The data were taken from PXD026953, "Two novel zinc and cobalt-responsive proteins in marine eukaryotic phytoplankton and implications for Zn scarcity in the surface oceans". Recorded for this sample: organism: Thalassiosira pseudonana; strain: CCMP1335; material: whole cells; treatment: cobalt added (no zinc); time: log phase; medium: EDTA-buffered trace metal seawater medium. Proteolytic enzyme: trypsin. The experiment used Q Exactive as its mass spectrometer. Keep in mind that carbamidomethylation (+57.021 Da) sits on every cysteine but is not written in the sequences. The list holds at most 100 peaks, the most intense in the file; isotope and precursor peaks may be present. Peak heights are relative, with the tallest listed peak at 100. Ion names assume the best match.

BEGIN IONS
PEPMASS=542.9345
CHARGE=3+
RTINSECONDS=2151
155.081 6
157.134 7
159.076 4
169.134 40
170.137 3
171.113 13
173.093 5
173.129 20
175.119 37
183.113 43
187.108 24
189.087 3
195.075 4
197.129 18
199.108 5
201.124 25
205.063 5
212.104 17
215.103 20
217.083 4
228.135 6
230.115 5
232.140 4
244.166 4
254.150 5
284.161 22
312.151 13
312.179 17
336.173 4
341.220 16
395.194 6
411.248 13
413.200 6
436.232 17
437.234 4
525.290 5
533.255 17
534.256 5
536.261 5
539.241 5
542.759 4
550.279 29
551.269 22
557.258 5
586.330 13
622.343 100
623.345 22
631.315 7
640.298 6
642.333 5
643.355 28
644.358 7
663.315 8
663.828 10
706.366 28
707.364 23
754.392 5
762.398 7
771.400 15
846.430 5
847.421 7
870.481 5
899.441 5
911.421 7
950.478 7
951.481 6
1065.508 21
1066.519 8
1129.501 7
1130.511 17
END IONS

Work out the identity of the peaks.
y1 +R	175.119
y2 +H	312.179
y3 +V	411.248
y4 +N	525.290
y5 +P	622.343
y10	1129.501
y12 2+ +PV	663.315
b2 +VT	201.124
y7-CH4SO	762.398
y9-CH4SO	950.478
y10-CH4SO	1065.508
y12-CH4SO 2+	631.315
b2-H2O	183.113
b3-H2O	284.161
a2	173.129
internal PVDTSG	557.258
y5 iso1	623.345
y9-CH4SO iso1	951.481
y10-CH4SO iso1	1066.519

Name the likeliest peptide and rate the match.
#1 VTTPVDTSGM[+15.9949]PNVHR (0.99)

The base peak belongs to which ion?
m/z 622.343, ion y5, the last 5 residues (PNVHR), charge 1+.

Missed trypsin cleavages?
Zero missed sites.

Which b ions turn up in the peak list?
b2.